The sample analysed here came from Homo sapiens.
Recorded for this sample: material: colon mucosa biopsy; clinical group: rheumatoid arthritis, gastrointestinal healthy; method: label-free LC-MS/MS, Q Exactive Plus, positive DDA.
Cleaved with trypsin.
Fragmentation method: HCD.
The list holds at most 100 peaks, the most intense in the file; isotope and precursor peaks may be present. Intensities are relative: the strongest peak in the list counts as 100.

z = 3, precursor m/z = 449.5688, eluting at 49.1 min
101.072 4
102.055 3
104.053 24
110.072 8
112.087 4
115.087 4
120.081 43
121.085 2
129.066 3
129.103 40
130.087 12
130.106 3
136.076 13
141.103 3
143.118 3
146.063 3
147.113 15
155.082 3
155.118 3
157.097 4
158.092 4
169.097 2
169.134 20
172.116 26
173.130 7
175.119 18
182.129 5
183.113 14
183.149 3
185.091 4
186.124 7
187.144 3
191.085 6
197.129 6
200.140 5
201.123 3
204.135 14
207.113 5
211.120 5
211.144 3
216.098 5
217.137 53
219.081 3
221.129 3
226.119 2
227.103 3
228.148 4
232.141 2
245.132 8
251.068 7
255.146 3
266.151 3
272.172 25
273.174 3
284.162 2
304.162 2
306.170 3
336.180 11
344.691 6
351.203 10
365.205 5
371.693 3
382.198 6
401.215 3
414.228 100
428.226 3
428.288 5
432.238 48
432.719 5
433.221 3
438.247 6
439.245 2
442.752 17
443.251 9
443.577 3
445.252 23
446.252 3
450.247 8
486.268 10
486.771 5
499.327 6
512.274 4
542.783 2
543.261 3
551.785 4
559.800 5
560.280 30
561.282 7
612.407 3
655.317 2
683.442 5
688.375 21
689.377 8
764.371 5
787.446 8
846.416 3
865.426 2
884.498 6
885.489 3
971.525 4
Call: MIMSPVKN(deam)NVGR
Confidence: secure, 98%
Alternatives: none found
PTMs: deamidation on N8 | Monoisotopic mass: 1345.6846 Da | Precursor mass error: -0.0 ppm | Intensity explained: 32% | Protein's organism: Homo sapiens
Ion assignments: y1 (175.119), y2 (232.141), y4 (445.252), y5 (560.280), y6 (688.375), y6++ (344.691), y7 (787.446), y8 (884.498), y8++ (442.752), y9 (971.525), y9++ (486.268), y10++ (551.785), b2 (245.132), y1-NH3 (158.092), y4-NH3 (428.226), y6-NH3++ (336.180), y10-H2O++ (542.783), a2 (217.137), int SPV-H2O (266.151), int SPV (284.162), imm. M (104.053), imm. R-NH3 (112.087), y8++ isotope (443.251), y4 isotope (446.252), y9++ isotope (486.771), y5 isotope (561.282), y6 isotope (689.377)